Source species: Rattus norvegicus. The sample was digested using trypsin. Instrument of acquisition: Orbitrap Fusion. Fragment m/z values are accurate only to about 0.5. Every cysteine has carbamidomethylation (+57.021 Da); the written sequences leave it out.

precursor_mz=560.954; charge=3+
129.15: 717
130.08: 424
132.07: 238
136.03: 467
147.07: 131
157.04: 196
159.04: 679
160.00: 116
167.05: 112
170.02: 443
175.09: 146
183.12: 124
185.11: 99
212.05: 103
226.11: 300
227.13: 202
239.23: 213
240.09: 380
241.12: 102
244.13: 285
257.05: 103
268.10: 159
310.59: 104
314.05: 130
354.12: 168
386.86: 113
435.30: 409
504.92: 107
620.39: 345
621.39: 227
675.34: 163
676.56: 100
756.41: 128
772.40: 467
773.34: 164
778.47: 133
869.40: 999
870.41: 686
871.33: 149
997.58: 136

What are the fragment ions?
175.09  y1
675.34  y6
772.40  y7
386.86  y7++
869.40  y8
435.30  y8++
997.58  y9
244.13  b2
226.11  b2-H2O
159.04  immonium W
773.34  y7 M+1
870.41  y8 M+1

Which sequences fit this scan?
#1 WGSPQQKPPIGENSR	confident, 99%

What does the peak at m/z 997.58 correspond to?
That's y9 at m/z 997.58, in other words the last 9 residues (KPPIGENSR), charge 1+.

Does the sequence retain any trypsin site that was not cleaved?
No, none.

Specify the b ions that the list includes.
b2.

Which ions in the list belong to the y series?
y1, y6, y7, y8 and y9.